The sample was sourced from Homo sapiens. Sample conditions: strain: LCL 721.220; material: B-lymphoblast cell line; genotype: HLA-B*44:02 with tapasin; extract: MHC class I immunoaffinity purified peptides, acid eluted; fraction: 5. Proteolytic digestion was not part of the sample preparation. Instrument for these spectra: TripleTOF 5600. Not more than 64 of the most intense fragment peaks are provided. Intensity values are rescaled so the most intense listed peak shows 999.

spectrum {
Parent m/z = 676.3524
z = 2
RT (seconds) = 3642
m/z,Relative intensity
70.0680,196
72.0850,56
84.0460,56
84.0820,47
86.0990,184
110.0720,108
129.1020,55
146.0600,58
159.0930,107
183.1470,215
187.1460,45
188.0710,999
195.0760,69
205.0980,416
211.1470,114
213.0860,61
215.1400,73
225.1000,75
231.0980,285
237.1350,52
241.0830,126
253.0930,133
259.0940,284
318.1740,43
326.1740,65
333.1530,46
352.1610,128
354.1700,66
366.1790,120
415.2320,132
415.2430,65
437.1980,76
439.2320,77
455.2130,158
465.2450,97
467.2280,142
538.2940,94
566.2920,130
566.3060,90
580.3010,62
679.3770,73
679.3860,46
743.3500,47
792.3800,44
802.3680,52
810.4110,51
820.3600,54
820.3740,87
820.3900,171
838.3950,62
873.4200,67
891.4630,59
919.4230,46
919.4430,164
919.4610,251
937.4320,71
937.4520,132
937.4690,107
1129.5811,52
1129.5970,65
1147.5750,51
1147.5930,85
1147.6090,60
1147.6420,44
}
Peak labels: 205.0980 = y1 +W, 415.2320 = y3 +PI, 259.0940 = b2 +EE, 838.3950 = b7, 937.4690 = b8 +V, 1147.5930 = b10 +PI, 538.2940 = y9-H2O^2, 241.0830 = b2-H2O, 354.1700 = b3-H2O, 455.2130 = b4-H2O, 820.3900 = b7-H2O, 919.4430 = b8-H2O, 1129.5811 = b10-H2O, 231.0980 = a2, 352.1610 = DHV internal, 366.1790 = IDH internal, 465.2450 = IDHV internal, 467.2280 = TIDH internal, 70.0680 = P immonium, 84.0460 = E-H2O immonium, 86.0990 = L/I immonium, 110.0720 = H immonium, 159.0930 = W immonium
Putative peptide: EELTIDHVPIW
Posterior probability: 90%
Theoretical neutral mass: 1350.6820 Da | Precursor error: +6.1 ppm | Share of listed intensity explained: 45% | Source protein: F-box DNA helicase 1 (FBH1, Q8NFZ0) | Measured neutral mass: 1350.690 Da | Order not fixed by the main ion series: L3-H7, P9-I10